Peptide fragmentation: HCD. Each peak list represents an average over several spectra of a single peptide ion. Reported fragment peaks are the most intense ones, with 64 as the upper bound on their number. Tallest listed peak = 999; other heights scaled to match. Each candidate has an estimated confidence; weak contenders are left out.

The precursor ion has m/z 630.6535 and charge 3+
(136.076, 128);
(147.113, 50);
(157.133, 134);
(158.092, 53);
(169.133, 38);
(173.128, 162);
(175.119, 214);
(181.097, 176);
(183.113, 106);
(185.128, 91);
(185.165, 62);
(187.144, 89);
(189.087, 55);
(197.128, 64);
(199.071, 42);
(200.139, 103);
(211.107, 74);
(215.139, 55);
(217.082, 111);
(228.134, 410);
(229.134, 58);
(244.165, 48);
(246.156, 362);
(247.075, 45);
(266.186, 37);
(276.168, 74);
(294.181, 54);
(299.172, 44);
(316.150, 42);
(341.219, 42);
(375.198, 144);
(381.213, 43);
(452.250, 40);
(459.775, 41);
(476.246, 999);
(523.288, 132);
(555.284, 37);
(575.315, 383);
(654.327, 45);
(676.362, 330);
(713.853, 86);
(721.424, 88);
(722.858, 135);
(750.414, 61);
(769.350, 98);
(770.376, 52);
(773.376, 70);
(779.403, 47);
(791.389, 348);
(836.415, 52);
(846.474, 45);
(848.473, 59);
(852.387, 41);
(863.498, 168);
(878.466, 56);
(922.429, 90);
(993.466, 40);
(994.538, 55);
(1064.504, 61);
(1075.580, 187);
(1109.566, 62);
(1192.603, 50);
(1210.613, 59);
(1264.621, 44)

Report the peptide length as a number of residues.
Number of residues: 17.

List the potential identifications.
LNIPM(cam)LSAAMDTVTEAR
ID confidence: secure, 99%

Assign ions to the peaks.
  158.092 y1-NH3
  175.119 y1
  189.087 internal DT-CO
  199.071 internal DT-H2O
  200.139 a2
  211.107 b2-NH3
  217.082 internal DT
  228.134 b2
  229.134 b2 isotope
  246.156 y2
  247.075 internal MD
  316.150 internal DTV
  341.219 b3
  375.198 y3
  476.246 y4
  575.315 y5
  676.362 y6
  773.376 y7-H2O
  791.389 y7
  922.429 y8
  993.466 y9
  1064.504 y10
  1264.621 y12

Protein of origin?
Inosine-5'-monophosphate dehydrogenase (guaB, P0ADG7), residues 40 to 56.

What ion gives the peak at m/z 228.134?
It is b2 at m/z 228.134: the first 2 residues (LN), charge 1+.

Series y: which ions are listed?
y1, y2, y3, y4, y5, y6, y7, y8, y9, y10 and y12.